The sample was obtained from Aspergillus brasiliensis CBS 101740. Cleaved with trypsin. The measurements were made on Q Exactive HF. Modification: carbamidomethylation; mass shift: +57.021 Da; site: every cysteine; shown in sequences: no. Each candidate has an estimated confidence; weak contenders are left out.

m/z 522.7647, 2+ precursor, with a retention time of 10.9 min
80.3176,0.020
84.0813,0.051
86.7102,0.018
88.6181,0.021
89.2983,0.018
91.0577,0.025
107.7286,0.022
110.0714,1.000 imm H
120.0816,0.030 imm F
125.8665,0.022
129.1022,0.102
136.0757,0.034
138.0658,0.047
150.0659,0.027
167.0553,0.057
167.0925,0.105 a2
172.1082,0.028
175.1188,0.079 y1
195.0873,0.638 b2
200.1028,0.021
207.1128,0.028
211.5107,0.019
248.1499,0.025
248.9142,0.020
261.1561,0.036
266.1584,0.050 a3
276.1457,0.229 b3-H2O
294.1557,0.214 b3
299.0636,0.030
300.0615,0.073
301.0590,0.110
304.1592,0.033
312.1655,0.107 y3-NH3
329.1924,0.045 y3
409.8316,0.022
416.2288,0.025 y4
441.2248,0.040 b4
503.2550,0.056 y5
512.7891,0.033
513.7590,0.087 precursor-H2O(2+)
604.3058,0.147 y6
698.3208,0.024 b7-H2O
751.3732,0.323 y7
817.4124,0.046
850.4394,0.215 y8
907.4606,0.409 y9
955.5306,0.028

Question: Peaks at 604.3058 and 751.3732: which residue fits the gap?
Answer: Between the peaks lies a gap of 147.0674, matching phenylalanine (F), for which the residue mass is 147.0684.

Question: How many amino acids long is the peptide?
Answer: It has 10 residues.

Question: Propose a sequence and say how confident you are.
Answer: HGVFTSSPGR (very strong)